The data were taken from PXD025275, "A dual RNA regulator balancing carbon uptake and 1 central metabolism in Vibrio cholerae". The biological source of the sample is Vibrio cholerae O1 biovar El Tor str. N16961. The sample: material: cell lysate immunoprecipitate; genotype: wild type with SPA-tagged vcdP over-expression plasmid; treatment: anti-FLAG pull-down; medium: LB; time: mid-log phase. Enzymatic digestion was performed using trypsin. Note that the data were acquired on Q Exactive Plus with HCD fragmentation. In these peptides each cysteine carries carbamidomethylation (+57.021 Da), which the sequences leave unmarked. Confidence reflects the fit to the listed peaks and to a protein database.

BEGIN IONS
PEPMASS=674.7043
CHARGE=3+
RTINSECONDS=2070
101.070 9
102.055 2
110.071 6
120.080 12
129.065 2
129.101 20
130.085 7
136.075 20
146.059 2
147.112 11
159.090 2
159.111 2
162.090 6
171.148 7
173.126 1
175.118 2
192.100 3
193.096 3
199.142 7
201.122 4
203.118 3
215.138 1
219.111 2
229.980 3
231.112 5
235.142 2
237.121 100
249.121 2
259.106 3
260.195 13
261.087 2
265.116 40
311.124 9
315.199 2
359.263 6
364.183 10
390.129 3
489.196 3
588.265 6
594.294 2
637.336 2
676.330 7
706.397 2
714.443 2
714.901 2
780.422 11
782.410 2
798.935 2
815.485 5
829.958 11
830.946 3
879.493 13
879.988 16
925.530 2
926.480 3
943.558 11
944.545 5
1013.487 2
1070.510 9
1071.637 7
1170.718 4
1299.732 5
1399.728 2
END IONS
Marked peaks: 101.070 [Q immonium], 102.055 [E immonium], 129.101 [y1-H2O], 130.085 [y1-NH3], 136.075 [Y immonium], 147.112 [y1], 171.148 [VV-CO internal], 199.142 [VV internal], 237.121 [a2], 260.195 [y2], 261.087 [ME internal], 265.116 [b2], 359.263 [y3], 364.183 [b3], 390.129 [MEE internal], 489.196 [VMEE internal], 594.294 [b5], 706.397 [y12-NH3++], 714.443 [y6], 714.901 [y12++], 780.422 [y13++], 815.485 [y7], 829.958 [y14++], 879.493 [y15++], 879.988 [y15++ M+1], 925.530 [y8-H2O], 943.558 [y8], 1071.637 [y9], 1170.718 [y10], 1299.732 [y11]
Ranking: {"TYVVMEEVKQTNQLVIK": "99%"}
Chemical formula: C90H152N22O28S | Calculated mass: 2021.0867 Da | Error: +2.2 ppm | Share of listed intensity explained: 75% | Bonds covered: 13 of 16 | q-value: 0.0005 | Source protein: Leucine-responsive regulatory protein (VC_1904, Q9KQU4) | Species: Vibrio cholerae | Measured neutral mass: 2021.091 Da | Residues the ladder does not order: T1-Y2, N12-L14